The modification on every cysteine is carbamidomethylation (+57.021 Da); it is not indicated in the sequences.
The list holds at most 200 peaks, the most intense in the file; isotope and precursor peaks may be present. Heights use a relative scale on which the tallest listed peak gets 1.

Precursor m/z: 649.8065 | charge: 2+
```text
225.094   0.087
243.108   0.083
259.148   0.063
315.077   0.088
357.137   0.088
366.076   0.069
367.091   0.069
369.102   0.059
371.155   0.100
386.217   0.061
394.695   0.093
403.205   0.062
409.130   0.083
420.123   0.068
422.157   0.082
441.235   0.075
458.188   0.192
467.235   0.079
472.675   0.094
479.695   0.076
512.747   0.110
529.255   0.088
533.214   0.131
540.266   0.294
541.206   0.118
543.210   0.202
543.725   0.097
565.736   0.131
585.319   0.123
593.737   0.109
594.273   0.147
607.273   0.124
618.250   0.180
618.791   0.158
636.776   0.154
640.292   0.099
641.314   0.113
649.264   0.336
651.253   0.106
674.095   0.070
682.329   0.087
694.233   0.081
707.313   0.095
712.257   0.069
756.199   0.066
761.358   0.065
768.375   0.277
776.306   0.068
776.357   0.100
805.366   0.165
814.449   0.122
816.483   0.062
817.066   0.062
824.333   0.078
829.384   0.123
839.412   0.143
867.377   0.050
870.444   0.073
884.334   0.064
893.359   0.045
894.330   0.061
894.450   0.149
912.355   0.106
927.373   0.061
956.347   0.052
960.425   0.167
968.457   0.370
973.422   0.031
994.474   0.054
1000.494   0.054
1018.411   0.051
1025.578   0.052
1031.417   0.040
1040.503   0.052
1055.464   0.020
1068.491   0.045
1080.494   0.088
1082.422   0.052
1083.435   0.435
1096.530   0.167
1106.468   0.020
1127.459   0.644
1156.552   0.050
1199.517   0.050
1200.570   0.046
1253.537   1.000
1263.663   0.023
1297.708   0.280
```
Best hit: TTQEADIYETK, fairly confident
Molecular formula: C55H87N13O23; Theoretical neutral mass: 1297.6038 Da; Precursor mass error: -4.1 ppm; Intensity explained: 10%; Cleavages seen: 4 of 10; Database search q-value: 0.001; Species: Mus musculus; Precursor neutral mass: 1297.598 Da
Explained peaks:
| m/z | ion |
|---|---|
| 540.266 | y4 |
| 768.375 | y6 |
| 839.412 | y7 |
| 968.457 | y8 |

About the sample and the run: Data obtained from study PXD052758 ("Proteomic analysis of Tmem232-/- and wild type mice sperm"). The sample comes from Mus musculus. Conditions of this sample: material: sperm from caudal epididymis; time: 8 weeks old; multiplexed genotypes: Tmem232 knockout and wild type. Proteins were digested with trypsin. MS used: timsTOF Pro. The software merged each recognised isotope cluster into one peak at charge 1.